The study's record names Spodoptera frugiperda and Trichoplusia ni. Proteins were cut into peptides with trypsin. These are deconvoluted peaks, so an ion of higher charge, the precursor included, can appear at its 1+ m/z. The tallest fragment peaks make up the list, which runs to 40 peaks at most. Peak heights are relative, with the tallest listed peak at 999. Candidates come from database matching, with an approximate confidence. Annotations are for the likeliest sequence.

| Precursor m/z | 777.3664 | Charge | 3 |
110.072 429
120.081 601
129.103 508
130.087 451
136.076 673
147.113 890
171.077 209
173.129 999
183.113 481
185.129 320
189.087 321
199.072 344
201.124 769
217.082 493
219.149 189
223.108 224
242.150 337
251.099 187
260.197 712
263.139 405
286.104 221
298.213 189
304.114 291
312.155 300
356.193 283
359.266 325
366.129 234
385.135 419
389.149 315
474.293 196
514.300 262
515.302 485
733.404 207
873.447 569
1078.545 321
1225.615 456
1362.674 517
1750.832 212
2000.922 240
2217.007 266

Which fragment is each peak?
y1 +K at 147.11 | y2 +I at 260.20 | y3 +V at 359.27 | y4 +D at 474.29 | y9 at 1078.55 | y10 +F at 1225.62 | y11 +H at 1362.67 | y15 at 1750.83 | y17 +SY at 2000.92 | y19 +SE at 2217.01 | b2 +IS at 201.12 | y1-H2O at 129.10 | y1-NH3 at 130.09 | b2-H2O at 183.11 | b3-H2O at 312.16 | a2 at 173.13 | int. SE-CO at 189.09 | int. SE-H2O at 199.07 | int. SE at 217.08 | int. SES-H2O at 286.10 | int. SES at 304.11 | int. SYD at 366.13 | int. C(cam)LD at 389.15 | imm. H at 110.07 | imm. F at 120.08 | imm. Y at 136.08

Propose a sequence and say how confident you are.
ISESYDATTHFETTC(cam)LDVIK, probability 0.99

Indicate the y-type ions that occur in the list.
y1, y2, y3, y4, y9, y10, y11, y15, y17 and y19.

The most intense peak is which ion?
The signal at m/z 173.129 corresponds to a2, namely the first 2 residues (IS), charge 1+, minus CO.